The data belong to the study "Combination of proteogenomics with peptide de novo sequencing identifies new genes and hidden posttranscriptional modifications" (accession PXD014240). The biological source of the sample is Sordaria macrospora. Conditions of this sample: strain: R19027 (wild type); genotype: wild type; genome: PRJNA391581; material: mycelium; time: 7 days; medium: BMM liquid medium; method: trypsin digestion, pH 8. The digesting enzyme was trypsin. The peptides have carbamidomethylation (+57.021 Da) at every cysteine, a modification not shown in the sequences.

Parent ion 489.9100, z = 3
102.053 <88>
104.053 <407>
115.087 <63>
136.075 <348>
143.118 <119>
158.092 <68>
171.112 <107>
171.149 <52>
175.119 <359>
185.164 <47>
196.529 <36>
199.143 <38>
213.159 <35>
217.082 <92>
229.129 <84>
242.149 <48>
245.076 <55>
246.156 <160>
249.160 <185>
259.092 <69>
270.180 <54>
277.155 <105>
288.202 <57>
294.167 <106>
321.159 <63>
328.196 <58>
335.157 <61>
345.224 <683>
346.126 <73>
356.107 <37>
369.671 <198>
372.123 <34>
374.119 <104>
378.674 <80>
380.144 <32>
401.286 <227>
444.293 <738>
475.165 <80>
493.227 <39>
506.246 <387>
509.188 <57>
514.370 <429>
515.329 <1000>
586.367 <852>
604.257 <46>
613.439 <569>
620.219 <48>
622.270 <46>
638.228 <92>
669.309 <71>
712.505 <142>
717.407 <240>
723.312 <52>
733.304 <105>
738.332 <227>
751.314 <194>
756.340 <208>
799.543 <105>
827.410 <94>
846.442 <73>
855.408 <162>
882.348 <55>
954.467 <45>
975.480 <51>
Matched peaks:
515.329: y5
586.367: y6
444.293: y4
345.224: y3
104.053: Imm-M
175.119: y1
136.075: Imm-Y
717.407: y7
751.314: b6
249.160: a2
246.156: y2
143.118: int AV-CO
171.112: int AV
277.155: b2
733.304: b6-H2O
374.119: int DEE
217.082: int TD
102.053: Imm-E
229.129: y2-NH3
475.165: int TDEE
846.442: y8
346.126: int TDE
669.309: y12-NH3^2
259.092: int EE
158.092: y1-NH3
328.196: y3-NH3
509.188: int YTDE
245.076: int DE
882.348: b7
270.180: int AVV
171.149: int VV-CO
242.149: int AAV
604.257: b5-H2O
622.270: b5
493.227: b4
199.143: int VV
356.107: int DEE-H2O
380.144: int YTD
First choice: IYTDEEMAAVVAR
Confidence: 99%
Formula: C63H102N16O22S | Error: +0.4 ppm | Explained intensity: 66% | Backbone bonds with an ion: 10 of 12 | Source protein: Proteasome subunit alpha type (SMACR_01694, A0A8S9A458) | Organism: Sordaria macrospora
Probably mixed in: RHPDYSVVLLLR (3+), giving y2 288.202, b2 294.167, y3 401.286, b4 506.246, y4 514.370, y5 613.439, y6 712.505, b6 756.340, y7 799.543, b7 855.408